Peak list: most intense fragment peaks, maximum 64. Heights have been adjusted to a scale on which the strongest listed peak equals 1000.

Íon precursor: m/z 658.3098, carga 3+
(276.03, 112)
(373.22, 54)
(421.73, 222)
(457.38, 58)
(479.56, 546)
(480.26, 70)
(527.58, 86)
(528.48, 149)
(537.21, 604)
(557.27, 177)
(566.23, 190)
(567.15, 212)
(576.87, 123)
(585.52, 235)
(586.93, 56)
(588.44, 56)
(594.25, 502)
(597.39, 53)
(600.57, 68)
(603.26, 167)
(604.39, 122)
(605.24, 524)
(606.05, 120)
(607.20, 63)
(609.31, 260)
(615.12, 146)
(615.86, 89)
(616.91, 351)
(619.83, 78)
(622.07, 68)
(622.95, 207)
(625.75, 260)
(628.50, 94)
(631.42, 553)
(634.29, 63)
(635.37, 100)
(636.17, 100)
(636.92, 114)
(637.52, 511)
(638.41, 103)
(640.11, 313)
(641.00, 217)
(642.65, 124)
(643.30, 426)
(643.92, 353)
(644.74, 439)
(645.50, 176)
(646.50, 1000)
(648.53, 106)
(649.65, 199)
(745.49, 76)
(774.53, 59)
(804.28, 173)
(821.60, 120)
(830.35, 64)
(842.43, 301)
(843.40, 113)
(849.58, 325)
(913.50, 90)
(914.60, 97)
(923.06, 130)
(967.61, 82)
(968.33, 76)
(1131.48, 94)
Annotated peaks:
276.03 → y2 +TR
648.53 → y6
745.49 → y7 +P
842.43 → y8 +P
421.73 → y8++
913.50 → y9 +A
457.38 → y9++
585.52 → y11++ +QK
643.30 → y12++ +D
804.28 → b6
1131.48 → b9 +QKA
566.23 → b9++
615.12 → b10++ +P
528.48 → b14+++
849.58 → b15++ +D
600.57 → b16+++ +T
557.27 → b9-H2O++
843.40 → y8 isotope
Match: [+57.0215]-RVEC[+57.0215]SDQKAPPAGEDTR - 45%; else RVE[+57.0215]C[+57.0215]SDQKAPPAGEDTR - 15%
Too few site-determining ions to place the modification firmly.
Neutral mass: 1971.908 Da

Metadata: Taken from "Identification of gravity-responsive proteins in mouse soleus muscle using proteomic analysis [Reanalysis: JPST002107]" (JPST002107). Organism: Mus musculus. Digestion: trypsin. Spectra were acquired by CID fragmentation; the instrument was LTQ Orbitrap Elite. The fragment scans are low resolution (about ±0.5 m/z).